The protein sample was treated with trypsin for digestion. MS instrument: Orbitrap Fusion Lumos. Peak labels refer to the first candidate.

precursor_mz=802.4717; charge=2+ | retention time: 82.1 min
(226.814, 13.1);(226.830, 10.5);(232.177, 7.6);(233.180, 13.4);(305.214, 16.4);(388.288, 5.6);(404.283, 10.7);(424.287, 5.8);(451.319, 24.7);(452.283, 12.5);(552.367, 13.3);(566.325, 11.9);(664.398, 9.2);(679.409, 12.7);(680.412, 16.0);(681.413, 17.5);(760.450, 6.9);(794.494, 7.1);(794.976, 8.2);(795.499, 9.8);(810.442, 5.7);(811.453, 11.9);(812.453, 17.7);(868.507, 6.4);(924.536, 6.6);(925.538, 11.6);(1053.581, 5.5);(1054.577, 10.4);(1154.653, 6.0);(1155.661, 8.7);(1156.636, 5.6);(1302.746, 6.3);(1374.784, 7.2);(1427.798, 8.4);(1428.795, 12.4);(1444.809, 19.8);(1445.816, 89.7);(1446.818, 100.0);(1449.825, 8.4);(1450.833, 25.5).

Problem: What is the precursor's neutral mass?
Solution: The calculation (m/z − 1.00728) × 2 returns 1602.929 Da.

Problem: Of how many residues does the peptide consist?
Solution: The peptide has 8 residues.

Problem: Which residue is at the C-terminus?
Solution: That is lysine (K).

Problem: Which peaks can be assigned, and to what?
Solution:
y1 +K(tmtpro)	451.319
y2 +T	552.367
y3 +E	681.413
y4 +L	794.494
y5 +M	925.538
b1 +(tmtpro)-F	452.283
b2 +N	566.325
b3 +L	679.409
a1	424.287
whole tag	305.214

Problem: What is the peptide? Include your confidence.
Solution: (tmtpro)-FNLMLETK(tmtpro) (confidence 99%)

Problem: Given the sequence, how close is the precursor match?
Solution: The deviation from the calculated m/z of 802.4723 is -0.7 ppm.

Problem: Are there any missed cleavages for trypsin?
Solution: Missed sites: 0.